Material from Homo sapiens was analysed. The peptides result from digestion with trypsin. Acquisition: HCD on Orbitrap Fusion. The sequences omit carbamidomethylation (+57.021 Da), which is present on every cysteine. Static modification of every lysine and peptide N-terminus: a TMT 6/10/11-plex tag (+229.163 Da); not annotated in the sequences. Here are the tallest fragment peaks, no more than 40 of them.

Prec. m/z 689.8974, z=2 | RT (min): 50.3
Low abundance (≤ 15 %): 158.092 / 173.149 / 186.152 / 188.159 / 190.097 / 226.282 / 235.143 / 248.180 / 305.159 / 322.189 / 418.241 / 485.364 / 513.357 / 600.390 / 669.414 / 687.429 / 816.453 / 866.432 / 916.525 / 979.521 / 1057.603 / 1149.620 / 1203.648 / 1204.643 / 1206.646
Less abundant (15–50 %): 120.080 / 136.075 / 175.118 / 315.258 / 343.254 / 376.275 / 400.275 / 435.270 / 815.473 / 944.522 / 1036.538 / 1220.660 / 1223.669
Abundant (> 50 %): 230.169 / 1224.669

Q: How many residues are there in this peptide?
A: 10 amino acid residues.

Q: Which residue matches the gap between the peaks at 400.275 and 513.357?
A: Taking the difference yields 113.082, in agreement with leucine or isoleucine (L/I), residue mass 113.084.

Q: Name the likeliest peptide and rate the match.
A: IGLSSQELFR
Probability: 99%
Other contenders: none found

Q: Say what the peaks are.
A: 175.118 = y1 +R | 322.189 = y2 +F | 435.270 = y3 +L | 866.432 = y7 | 979.521 = y8 +L | 1036.538 = y9 +G | 343.254 = b1 +I | 400.275 = b2 +G | 513.357 = b3 +L | 600.390 = b4 +S | 687.429 = b5 +S | 815.473 = b6 +Q | 944.522 = b7 +E | 1057.603 = b8 +L | 158.092 = y1-NH3 | 305.159 = y2-NH3 | 418.241 = y3-NH3 | 669.414 = b5-H2O | 315.258 = a1 | 485.364 = a3 | 916.525 = a7 | 120.080 = imm F | 230.169 = whole tag

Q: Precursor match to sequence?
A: Error in ppm: -1.2 (calculated m/z 689.8982).

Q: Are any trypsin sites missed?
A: There are none.